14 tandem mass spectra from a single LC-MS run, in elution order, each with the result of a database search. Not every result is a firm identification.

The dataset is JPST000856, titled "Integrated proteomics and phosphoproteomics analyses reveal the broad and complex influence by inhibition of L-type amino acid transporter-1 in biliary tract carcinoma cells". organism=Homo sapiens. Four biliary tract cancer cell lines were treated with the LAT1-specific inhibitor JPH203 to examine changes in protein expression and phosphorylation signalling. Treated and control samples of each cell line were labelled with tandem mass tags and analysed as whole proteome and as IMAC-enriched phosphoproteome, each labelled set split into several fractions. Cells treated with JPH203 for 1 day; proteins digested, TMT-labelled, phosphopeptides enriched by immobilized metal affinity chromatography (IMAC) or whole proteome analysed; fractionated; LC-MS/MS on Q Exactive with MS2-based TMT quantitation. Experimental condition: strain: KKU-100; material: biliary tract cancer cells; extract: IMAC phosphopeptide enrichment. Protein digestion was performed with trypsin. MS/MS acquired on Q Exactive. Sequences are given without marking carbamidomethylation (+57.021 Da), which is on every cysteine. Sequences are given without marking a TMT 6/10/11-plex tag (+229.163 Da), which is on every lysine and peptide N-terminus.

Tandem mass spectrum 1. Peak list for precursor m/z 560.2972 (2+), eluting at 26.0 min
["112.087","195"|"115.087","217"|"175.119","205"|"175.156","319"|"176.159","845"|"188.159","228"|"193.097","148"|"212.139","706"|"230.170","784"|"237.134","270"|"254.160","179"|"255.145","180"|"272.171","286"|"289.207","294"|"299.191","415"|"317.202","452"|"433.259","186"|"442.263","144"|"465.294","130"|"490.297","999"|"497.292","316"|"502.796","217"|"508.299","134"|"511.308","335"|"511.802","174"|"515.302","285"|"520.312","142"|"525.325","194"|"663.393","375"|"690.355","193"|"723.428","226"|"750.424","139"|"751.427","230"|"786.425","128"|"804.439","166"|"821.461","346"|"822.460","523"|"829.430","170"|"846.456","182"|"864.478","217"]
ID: SPT[+79.9663]PRPR
Match confidence: moderate, 80%
Also possible: S[+79.9663]PTPRPR [very weak, 20%]
These differ only in where the modification sits.
Source protein: Beta-parvin (PARVB, Q9HBI1)
Position in protein: 7-13
Labelled peaks, taking the likeliest candidate: R-NH3 immonium at 112.087, y1 at 175.119, intact tag at 230.170, y2-H2O at 254.160, y2-NH3 at 255.145, y2 at 272.171, a1 at 289.207, b1 at 317.202, b3-H3PO4 at 497.292, y4-NH3 at 508.299, p-H3PO4^2 at 511.308, y4 at 525.325

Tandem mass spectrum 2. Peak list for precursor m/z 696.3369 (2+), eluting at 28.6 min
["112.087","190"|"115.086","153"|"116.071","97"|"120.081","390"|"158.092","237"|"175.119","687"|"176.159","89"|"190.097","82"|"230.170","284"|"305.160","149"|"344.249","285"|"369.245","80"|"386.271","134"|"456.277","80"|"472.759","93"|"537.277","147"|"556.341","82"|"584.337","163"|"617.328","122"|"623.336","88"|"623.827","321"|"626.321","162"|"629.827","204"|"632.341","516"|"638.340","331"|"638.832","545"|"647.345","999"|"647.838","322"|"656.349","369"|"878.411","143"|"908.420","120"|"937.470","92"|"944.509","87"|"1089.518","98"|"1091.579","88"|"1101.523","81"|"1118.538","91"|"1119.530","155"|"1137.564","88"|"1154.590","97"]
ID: RSQSS[+79.9663]SQFR
Match confidence: moderate, 70%
Also possible: RSQS[+79.9663]SSQFR [very weak, 20%]
These differ only in where the modification sits.
Source protein: Serine/threonine-protein phosphatase 2A 56 kDa regulatory subunit epsilon isoform (PPP2R5E, Q16537)
Position in protein: 29-37
Labelled peaks, taking the likeliest candidate: R-NH3 immonium at 112.087, F immonium at 120.081, y1-NH3 at 158.092, y1 at 175.119, intact tag at 230.170, y2-NH3 at 305.160, b1 at 386.271, b2-NH3 at 456.277, y4 at 537.277, b3-NH3 at 584.337, p-H3PO4^2 at 647.345, y8-H3PO4 at 908.420

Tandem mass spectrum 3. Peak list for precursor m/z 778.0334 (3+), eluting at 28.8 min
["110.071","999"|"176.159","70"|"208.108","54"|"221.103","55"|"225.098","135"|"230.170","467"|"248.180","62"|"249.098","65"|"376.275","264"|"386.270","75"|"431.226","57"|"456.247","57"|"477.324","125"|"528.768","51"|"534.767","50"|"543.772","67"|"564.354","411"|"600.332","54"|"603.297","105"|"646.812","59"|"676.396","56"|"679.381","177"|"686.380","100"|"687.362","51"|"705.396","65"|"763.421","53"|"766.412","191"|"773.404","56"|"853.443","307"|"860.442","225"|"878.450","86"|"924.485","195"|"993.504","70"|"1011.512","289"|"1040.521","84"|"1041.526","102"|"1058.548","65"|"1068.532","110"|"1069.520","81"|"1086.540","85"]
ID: RGSSSSS[+79.9663]PEHSASSDSTK
Match confidence: weak, 55%
Also possible: RGSSSS[+79.9663]SPEHSASSDSTK [very weak, 25%]; RGSSS[+79.9663]SSPEHSASSDSTK [very weak, 10%]; RGS[+79.9663]SSSSPEHSASSDSTK [very weak, 5%]
These differ only in where the modification sits.
Source protein: Ubiquitin carboxyl-terminal hydrolase 36 (USP36, Q9P275)
Position in protein: 608-625
Labelled peaks, taking the likeliest candidate: H immonium at 110.071, internal HS at 225.098, intact tag at 230.170, y1 at 376.275, b1 at 386.270, y2 at 477.324, b9-H3PO4^2 at 543.772, y3 at 564.354, b4-NH3 at 600.332, y4 at 679.381, b5-H2O at 686.380, b5-NH3 at 687.362, y5 at 766.412, b6-H2O at 773.404, y6 at 853.443, b7-H3PO4 at 860.442, y7 at 924.485, y8-H2O at 993.504, y8 at 1011.512, b9-H3PO4 at 1086.540

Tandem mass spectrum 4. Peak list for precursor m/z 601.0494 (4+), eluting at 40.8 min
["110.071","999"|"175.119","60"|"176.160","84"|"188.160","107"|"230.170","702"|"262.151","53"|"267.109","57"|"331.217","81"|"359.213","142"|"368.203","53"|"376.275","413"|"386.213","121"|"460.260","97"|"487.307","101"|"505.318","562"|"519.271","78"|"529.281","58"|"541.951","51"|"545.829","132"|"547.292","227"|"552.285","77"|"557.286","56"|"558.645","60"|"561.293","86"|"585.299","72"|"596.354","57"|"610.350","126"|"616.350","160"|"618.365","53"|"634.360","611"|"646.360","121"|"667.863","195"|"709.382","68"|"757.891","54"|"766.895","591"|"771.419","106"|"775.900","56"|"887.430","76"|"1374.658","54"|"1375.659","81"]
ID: ETSVSKEDT[+79.9663]DHEEK
Match confidence: very strong, 99%
PTMs: phosphorylation on T9
Elemental formula: C89[13C]12H165N21[15N]3O40P
Mass error: +0.8 ppm
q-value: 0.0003
Source protein: PC4 and SFRS1-interacting protein (PSIP1, O75475)
Position in protein: 114-127
Labelled peaks: H immonium at 110.071, intact tag at 230.170, internal HE at 267.109, a1 at 331.217, b1 at 359.213, y1 at 376.275, y4^2 at 386.213, b2 at 460.260, y2-H2O at 487.307, y2 at 505.318, b3-H2O at 529.281, b6^2 at 545.829, b3 at 547.292, b7^2 at 610.350, y3-H2O at 616.350, a4 at 618.365, y3 at 634.360, b4 at 646.360, b8^2 at 667.863, b9-H3PO4^2 at 709.382, b10-H3PO4^2 at 766.895, y4 at 771.419

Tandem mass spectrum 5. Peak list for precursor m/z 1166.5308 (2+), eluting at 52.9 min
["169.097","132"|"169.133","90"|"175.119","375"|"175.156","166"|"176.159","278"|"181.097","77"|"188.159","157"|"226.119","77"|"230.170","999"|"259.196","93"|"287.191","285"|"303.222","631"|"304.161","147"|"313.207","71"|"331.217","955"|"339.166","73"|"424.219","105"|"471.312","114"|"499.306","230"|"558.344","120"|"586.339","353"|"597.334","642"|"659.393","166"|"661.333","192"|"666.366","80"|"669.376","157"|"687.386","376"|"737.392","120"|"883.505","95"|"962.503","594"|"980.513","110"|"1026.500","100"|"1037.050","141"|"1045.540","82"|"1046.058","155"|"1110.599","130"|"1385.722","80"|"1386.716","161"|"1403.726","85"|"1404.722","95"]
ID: TPASTPVSGT[+79.9663]PQAS[+79.9663]PM[+15.9949]IER
Match confidence: moderate, 65%
Also possible: TPASTPVS[+79.9663]GTPQAS[+79.9663]PM[+15.9949]IER [very weak, 30%]
These differ only in where the modification sits.
Source protein: BAR/IMD domain-containing adapter protein 2-like 1 (BAIAP2L1, Q9UHR4)
Position in protein: 248-266
Labelled peaks, taking the likeliest candidate: internal PA at 169.097, y1 at 175.119, internal PQ at 226.119, intact tag at 230.170, a1 at 303.222, y2 at 304.161, b1 at 331.217, a3 at 471.312, b3 at 499.306, a4 at 558.344, b4 at 586.339, y5-CH4SO at 597.334, a5 at 659.393, y5 at 661.333, b5-H2O at 669.376, b5 at 687.386, b7 at 883.505, y9-H3PO4 at 1026.500, b10-H3PO4 at 1110.599

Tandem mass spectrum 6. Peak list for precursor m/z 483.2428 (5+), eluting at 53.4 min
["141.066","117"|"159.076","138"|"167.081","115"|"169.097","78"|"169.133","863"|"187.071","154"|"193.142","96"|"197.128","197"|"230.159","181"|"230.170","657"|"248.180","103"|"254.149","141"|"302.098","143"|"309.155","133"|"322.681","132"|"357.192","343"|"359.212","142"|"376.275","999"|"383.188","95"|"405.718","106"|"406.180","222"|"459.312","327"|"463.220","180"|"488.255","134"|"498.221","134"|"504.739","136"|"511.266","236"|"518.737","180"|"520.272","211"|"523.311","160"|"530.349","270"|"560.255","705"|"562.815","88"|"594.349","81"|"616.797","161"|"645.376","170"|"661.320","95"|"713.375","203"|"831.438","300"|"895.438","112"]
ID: EERS[+79.9663]PQTLAPVGEDAM[+15.9949]K
Match confidence: very strong, 99%
PTMs: phosphorylation on S4 and oxidation on M16
Elemental formula: C93[13C]8H169N24[15N]2O37PS
Mass error: -1.4 ppm
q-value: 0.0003
Source protein: Symplekin (SYMPK, Q92797)
Position in protein: 1240-1256
Labelled peaks: internal GE-CO at 159.076, internal AP at 169.097, internal PV-CO at 169.133, internal GE at 187.071, internal PV at 197.128, intact tag at 230.170, internal PVG at 254.149, internal GED at 302.098, b3^2 at 322.681, b4-H3PO4^2 at 357.192, b1 at 359.212, y1 at 376.275, b5-H3PO4^2 at 405.718, b4^2 at 406.180, y2-CH4SO at 459.312, b2 at 488.255, internal PVGED at 498.221, b6^2 at 518.737, b7-H3PO4^2 at 520.272, y2 at 523.311, y3-CH4SO at 530.349, b7-H2O^2 at 560.255, y3 at 594.349, b8-H2O^2 at 616.797, y4-CH4SO at 645.376, b9^2 at 661.320, b4-H3PO4 at 713.375, y6-CH4SO at 831.438, y6 at 895.438

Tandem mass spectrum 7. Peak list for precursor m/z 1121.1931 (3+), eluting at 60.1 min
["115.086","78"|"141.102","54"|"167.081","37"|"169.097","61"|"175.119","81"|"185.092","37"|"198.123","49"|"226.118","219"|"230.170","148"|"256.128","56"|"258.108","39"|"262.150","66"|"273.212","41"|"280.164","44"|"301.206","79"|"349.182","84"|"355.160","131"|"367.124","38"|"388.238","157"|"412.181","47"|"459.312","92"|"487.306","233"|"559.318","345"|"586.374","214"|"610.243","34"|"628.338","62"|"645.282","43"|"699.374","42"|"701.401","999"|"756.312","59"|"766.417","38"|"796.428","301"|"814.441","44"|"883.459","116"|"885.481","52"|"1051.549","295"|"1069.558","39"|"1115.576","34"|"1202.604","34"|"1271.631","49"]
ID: ASVVDPSTESSPAPQEGSEQPASPAS[+79.9663]PLSSR
Match confidence: very strong, 98%
PTMs: phosphorylation on S26
Elemental formula: C134[13C]4H223N37[15N]O57P
Mass error: +0.4 ppm
Source protein: TBC1 domain family member 9B (TBC1D9B, Q66K14)
Position in protein: 410-440
Labelled peaks: internal PA-CO at 141.102, internal PS-H2O at 167.081, internal PA at 169.097, y1 at 175.119, internal PS at 185.092, internal PQ-CO at 198.123, internal PQ at 226.118, intact tag at 230.170, internal SPA at 256.128, internal QE at 258.108, y2 at 262.150, a1 at 273.212, y5^2 at 280.164, b1 at 301.206, y3 at 349.182, internal PQE at 355.160, b2 at 388.238, internal PQEG at 412.181, a3 at 459.312, b3 at 487.306, y5 at 559.318, b4 at 586.374, y6-H3PO4 at 628.338, y7-H3PO4 at 699.374, b5 at 701.401, y8-H3PO4 at 796.428, y9-H3PO4 at 883.459, b7 at 885.481, y11-H3PO4 at 1051.549, b9 at 1115.576, b10 at 1202.604, b11-H2O at 1271.631

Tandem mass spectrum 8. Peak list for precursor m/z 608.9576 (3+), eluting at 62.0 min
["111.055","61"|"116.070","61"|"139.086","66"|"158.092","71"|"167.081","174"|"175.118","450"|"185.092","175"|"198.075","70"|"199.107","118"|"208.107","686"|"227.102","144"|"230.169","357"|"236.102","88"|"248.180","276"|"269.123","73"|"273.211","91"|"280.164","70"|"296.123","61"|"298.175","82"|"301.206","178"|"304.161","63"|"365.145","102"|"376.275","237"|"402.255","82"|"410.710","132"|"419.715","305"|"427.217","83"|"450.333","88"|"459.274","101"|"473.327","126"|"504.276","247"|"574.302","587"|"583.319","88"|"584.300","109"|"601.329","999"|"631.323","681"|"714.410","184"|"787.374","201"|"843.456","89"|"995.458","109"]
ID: ATGDGSS[+79.9663]PELPSLER
Match confidence: strong, 85%
Also possible: ATGDGS[+79.9663]SPELPSLER [very weak, 15%]
These differ only in where the modification sits.
PTMs: phosphorylation on S7
Elemental formula: C70[13C]4H123N19[15N]O31P
Mass error: +0.2 ppm
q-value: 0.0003
Source protein: Zinc finger protein 106 (ZNF106, Q9H2Y7)
Position in protein: 1020-1034
Labelled peaks, taking the likeliest candidate: y1-NH3 at 158.092, internal PS-H2O at 167.081, y1 at 175.118, internal PS at 185.092, internal PE-CO at 199.107, internal PE at 227.102, intact tag at 230.169, a1 at 273.211, internal LPS-H2O at 280.164, internal LPS at 298.175, b1 at 301.206, y2 at 304.161, b2 at 402.255, internal ELPS at 427.217, b3 at 459.274, y4 at 504.276, b4 at 574.302, y5-H2O at 583.319, y5-NH3 at 584.300, y5 at 601.329, b5 at 631.323, y6 at 714.410, b7-H3PO4 at 787.374, y7 at 843.456

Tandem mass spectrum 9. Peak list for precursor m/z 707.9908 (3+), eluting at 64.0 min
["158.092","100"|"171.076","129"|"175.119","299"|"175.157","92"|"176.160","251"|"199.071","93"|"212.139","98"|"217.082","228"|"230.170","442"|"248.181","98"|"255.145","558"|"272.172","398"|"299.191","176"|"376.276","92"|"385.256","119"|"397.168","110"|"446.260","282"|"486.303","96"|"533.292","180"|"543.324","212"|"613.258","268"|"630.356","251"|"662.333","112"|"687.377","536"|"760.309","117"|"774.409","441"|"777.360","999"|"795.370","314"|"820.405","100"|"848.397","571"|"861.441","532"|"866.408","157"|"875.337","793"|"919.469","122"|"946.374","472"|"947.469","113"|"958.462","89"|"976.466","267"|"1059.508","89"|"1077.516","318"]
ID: S[+79.9663]FSEDAVTDSSGSGTLPR
Match confidence: very strong, 98%
PTMs: phosphorylation on S1
Elemental formula: C82[13C]4H138N22[15N]O37P
Mass error: +1.9 ppm
Source protein: Inverted formin-2 (INF2, Q27J81)
Position in protein: 1192-1209
Labelled peaks: y1-NH3 at 158.092, y1 at 175.119, internal SE-H2O at 199.071, internal SE at 217.082, intact tag at 230.170, y2-NH3 at 255.145, y2 at 272.172, y3 at 385.256, b1 at 397.168, b2-H3PO4 at 446.260, y4 at 486.303, b3-H3PO4 at 533.292, y5 at 543.324, b3-H2O at 613.258, y6 at 630.356, b4-H3PO4 at 662.333, y7 at 687.377, b4 at 760.309, y8 at 774.409, b5-H3PO4 at 777.360, b6-H3PO4 at 848.397, y9 at 861.441, b5 at 875.337, b6 at 946.374, b7-H3PO4 at 947.469, y10-H2O at 958.462, y10 at 976.466, y11-H2O at 1059.508, y11 at 1077.516

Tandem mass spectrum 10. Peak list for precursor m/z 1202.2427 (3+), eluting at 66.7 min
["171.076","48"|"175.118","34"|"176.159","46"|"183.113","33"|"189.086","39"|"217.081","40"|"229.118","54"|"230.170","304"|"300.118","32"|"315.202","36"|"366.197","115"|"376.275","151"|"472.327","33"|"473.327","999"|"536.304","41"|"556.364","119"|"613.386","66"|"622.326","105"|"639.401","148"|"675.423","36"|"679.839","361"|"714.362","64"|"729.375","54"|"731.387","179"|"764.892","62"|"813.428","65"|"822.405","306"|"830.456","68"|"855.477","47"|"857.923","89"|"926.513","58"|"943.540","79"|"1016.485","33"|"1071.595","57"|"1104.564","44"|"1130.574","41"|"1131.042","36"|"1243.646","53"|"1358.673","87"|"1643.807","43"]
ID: ERTDVIQGDDVADATSEVEVSS[+79.9663]TSETTPK
Match confidence: very weak, 20%
Also possible: ERTDVIQGDDVADATSEVEVS[+79.9663]STSETTPK [very weak, 20%]; ERTDVIQGDDVADATSEVEVSSTS[+79.9663]ETTPK [very weak, 20%]; ERTDVIQGDDVADATSEVEVSSTSETT[+79.9663]PK [very weak, 20%]
These differ only in where the modification sits.
Labelled peaks, taking the likeliest candidate: internal TS-H2O at 171.076, internal TS at 189.086, internal TD at 217.081, internal EV at 229.118, intact tag at 230.170, b4^2 at 366.197, y1 at 376.275, y2 at 473.327, b7^2 at 536.304, y3-H2O at 556.364, b9^2 at 622.326, y4 at 675.423, b10^2 at 679.839, b4-NH3 at 714.362, b11^2 at 729.375, b4 at 731.387, b12^2 at 764.892, b5-NH3 at 813.428, b13^2 at 822.405, b5 at 830.456, b14^2 at 857.923, b6-NH3 at 926.513, b6 at 943.540, b17^2 at 1016.485, b7 at 1071.595, b9 at 1243.646, b10 at 1358.673, b13 at 1643.807

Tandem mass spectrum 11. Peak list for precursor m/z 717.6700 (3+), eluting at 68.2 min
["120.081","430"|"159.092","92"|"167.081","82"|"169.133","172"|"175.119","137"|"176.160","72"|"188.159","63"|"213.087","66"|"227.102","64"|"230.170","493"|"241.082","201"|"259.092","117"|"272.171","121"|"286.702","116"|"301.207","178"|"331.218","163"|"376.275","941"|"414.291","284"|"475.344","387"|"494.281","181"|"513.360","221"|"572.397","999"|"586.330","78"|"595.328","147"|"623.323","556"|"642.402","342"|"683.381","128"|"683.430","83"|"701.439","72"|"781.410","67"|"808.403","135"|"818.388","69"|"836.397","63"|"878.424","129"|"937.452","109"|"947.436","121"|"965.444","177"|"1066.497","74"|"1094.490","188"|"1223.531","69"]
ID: TYEWS[+79.9663]SEEEEPVK
Match confidence: moderate, 80%
Also possible: TYEWSS[+79.9663]EEEEPVK [very weak, 15%]
These differ only in where the modification sits.
Source protein: Atlastin-1 (ATL1, Q8WXF7)
Position in protein: 18-30
Labelled peaks, taking the likeliest candidate: W immonium at 159.092, internal EP at 227.102, intact tag at 230.170, internal EE-H2O at 241.082, internal EE at 259.092, y3^2 at 286.702, b1 at 331.218, y1 at 376.275, y2 at 475.344, b2 at 494.281, y3 at 572.397, a3 at 595.328, b3 at 623.323, y4-H2O at 683.430, y4 at 701.439, b5-H3PO4 at 878.424, b7-H3PO4 at 1094.490, b8-H3PO4 at 1223.531

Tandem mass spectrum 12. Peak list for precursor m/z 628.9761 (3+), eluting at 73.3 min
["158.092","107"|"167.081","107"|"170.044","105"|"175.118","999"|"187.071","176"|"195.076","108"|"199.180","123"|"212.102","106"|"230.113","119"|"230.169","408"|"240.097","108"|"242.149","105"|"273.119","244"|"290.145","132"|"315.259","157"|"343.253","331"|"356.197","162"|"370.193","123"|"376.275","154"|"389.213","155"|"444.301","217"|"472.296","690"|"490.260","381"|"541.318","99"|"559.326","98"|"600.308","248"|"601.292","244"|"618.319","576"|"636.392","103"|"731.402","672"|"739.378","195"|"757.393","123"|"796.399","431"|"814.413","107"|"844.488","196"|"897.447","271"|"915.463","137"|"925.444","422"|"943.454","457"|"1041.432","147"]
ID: LESS[+79.9663]EGEIIQTVDR
Match confidence: strong, 95%
PTMs: phosphorylation on S4
Elemental formula: C73[13C]4H131N19[15N]O32P
Mass error: -0.8 ppm
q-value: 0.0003
Source protein: Protein SCAF11 (SCAF11, Q99590)
Position in protein: 611-624
Labelled peaks: y1-NH3 at 158.092, y1 at 175.118, internal EG at 187.071, internal QT-H2O at 212.102, internal QT at 230.113, intact tag at 230.169, internal IQ at 242.149, y2-NH3 at 273.119, y2 at 290.145, a1 at 315.259, b1 at 343.253, y3 at 389.213, a2 at 444.301, b2 at 472.296, y4 at 490.260, b3-H2O at 541.318, b3 at 559.326, y5-H2O at 600.308, y5-NH3 at 601.292, y5 at 618.319, y6 at 731.402, b5-H3PO4 at 757.393, b6-H3PO4 at 814.413, y7 at 844.488, b7-H3PO4 at 943.454, b7 at 1041.432

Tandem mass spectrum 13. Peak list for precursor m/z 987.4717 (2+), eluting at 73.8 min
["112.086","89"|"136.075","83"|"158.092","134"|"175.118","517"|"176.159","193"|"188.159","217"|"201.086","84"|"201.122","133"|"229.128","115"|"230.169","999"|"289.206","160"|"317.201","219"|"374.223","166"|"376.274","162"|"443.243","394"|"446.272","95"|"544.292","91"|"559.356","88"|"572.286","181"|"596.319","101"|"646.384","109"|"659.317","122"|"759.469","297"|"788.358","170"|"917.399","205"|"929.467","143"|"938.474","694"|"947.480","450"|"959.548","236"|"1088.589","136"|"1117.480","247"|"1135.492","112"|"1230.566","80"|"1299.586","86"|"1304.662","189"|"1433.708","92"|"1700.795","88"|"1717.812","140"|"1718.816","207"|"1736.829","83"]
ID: SGS[+79.9663]ESEEAELSLSLAR
Match confidence: very strong, 99%
PTMs: phosphorylation on S3
Elemental formula: C75[13C]4H134N20[15N]O35P
Mass error: +4.8 ppm
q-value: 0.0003
Source protein: LysM and putative peptidoglycan-binding domain-containing protein 2 (LYSMD2, Q8IV50)
Position in protein: 31-46
Labelled peaks: R-NH3 immonium at 112.086, y1-NH3 at 158.092, y1 at 175.118, internal EA at 201.086, internal LS at 201.122, y2-NH3 at 229.128, intact tag at 230.169, a1 at 289.206, b1 at 317.201, b2 at 374.223, b3-H3PO4 at 443.243, y4 at 446.272, y5 at 559.356, b4-H3PO4 at 572.286, y6 at 646.384, b5-H3PO4 at 659.317, y7 at 759.469, b6-H3PO4 at 788.358, b7-H3PO4 at 917.399, p-H3PO4^2 at 938.474, y9 at 959.548, y10 at 1088.589, b9-H3PO4 at 1117.480, b10-H3PO4 at 1230.566, y12 at 1304.662, y13 at 1433.708

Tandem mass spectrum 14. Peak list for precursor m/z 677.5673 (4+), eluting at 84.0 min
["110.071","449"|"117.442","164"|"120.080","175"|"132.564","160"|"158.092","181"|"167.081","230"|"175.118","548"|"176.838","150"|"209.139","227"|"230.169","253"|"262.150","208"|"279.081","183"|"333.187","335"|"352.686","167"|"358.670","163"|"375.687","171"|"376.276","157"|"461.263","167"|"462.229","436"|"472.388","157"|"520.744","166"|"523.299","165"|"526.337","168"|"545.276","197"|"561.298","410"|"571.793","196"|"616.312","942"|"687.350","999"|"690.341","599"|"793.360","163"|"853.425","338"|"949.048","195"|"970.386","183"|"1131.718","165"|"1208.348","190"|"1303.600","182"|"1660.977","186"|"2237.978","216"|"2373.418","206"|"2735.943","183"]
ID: EEGAAPS[+79.9663]PTHVAELATM[+15.9949]EVESAR
Match confidence: moderate, 75%
Also possible: EEGAAPSPT[+79.9663]HVAELATM[+15.9949]EVESAR [very weak, 10%]
These differ only in where the modification sits.
Source protein: Sorting nexin-15 (SNX15, Q9NRS6)
Position in protein: 221-243
Labelled peaks, taking the likeliest candidate: H immonium at 110.071, y1-NH3 at 158.092, y1 at 175.118, intact tag at 230.169, y3 at 333.187, y4 at 462.229, b3 at 545.276, y5 at 561.298, b4 at 616.312, b5 at 687.350, y6 at 690.341, b13^2 at 793.360, b7-H3PO4 at 853.425